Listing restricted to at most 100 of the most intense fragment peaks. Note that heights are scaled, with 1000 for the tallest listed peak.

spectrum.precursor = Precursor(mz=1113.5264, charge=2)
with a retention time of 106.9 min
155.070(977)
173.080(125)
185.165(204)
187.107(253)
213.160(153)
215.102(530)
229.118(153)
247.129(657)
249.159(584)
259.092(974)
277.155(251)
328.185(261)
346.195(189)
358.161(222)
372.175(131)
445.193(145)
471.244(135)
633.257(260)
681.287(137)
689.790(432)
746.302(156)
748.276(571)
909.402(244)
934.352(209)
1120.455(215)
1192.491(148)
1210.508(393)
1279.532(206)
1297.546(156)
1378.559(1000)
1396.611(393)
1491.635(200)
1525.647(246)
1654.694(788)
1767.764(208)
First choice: YLPDGSFEDWSVEELIVDL
Probability: 99%
Mods: none
Monoisotopic mass: 2225.0416 Da
Precursor error: -1.5 ppm
Intensity explained: 66%
From protein: DNA-directed RNA polymerases I, II, and III subunit RPABC2 (RPO26, P20435)
Protein positions: 137-155
Residues the ladder does not order: Y1-L2, P3-E8, D9-W10, D18-L19
Peaks accounted for: 247.129 [y2], 346.195 [y3], 277.155 [b2], 909.402 [b8], 1210.508 [b10], 1297.546 [b11], 1396.611 [b12], 1525.647 [b13], 1654.694 [b14], 1767.764 [b15], 229.118 [y2-18], 328.185 [y3-18], 1192.491 [b10-18], 1279.532 [b11-18], 249.159 [a2], 185.165 [int IV-28], 187.107 [int SV], 213.160 [int IV], 215.102 [int VD], 259.092 [int EE], 358.161 [int VEE], 372.175 [int EEL], 445.193 [int SVEE], 471.244 [int VEEL], 633.257 [int PDGSFE]

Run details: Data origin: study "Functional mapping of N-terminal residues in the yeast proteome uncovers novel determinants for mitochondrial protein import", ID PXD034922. Taxon: Saccharomyces cerevisiae. The study tests whether N-terminal acetyltransferases NatA, NatB and NatC bind translating ribosomes that make specific sets of proteins, especially mitochondrial precursors for NatC. Protein A-tagged catalytic subunits (Ard1p, Nat3p, Mak3p) were immunoprecipitated by selective translating ribosome affinity purification, with an untagged strain as control. Co-purified proteins were identified by label-free LC-MS/MS in two independent experiments. Conditions of this sample: strain: BY4741; material: cells; genotype: NAT3-protein A tagged; treatment: bait Nat3p (NatB); extract: IgG affinity purification of translating ribosomes (sel-TRAP). Protein digestion was performed with trypsin. Fragment spectra were generated by HCD and measured on Q Exactive.